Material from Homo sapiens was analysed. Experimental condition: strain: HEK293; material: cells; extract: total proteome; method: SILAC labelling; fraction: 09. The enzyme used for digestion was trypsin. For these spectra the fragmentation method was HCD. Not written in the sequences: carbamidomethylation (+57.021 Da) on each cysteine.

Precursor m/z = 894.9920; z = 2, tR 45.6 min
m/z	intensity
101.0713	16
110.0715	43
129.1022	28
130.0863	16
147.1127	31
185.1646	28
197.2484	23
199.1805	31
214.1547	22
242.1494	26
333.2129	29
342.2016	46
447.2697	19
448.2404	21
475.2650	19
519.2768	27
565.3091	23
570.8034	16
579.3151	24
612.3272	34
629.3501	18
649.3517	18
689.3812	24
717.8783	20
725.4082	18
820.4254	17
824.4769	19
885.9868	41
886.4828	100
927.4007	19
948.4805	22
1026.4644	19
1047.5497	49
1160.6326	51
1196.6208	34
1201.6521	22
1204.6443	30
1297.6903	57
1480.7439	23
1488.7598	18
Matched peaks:
ion	m/z
y1+	147.1127
y3+	333.2129
y4+	448.2404
y5+	519.2768
y7+	689.3812
y8+	820.4254
y9+	948.4805
y10+	1047.5497
y11+	1160.6326
y12+	1297.6903
y12++	649.3517
y13++	717.8783
b2+	242.1494
b5+	629.3501
b10++	579.3151
y1-H2O+	129.1022
y1-NH3+	130.0863
b4-NH3+	475.2650
b5-NH3+	612.3272
b6-NH3+	725.4082
b7-NH3+	824.4769
b10-NH3++	570.8034
a1+	101.0713
a2+	214.1547
precursor-H2O++	885.9868
precursor-NH3++	886.4828
immonium H	110.0715
Top hit: QIIHHLVQMGLADSVK (0.99)
PTMs: none
Chemical formula: C79H133N23O22S
Explained intensity: 71%
Bonds covered: 13 of 15
Organism: Homo sapiens
Measured neutral mass: 1787.969 Da
Stretches of unproven order: Q1-I2, S14-V15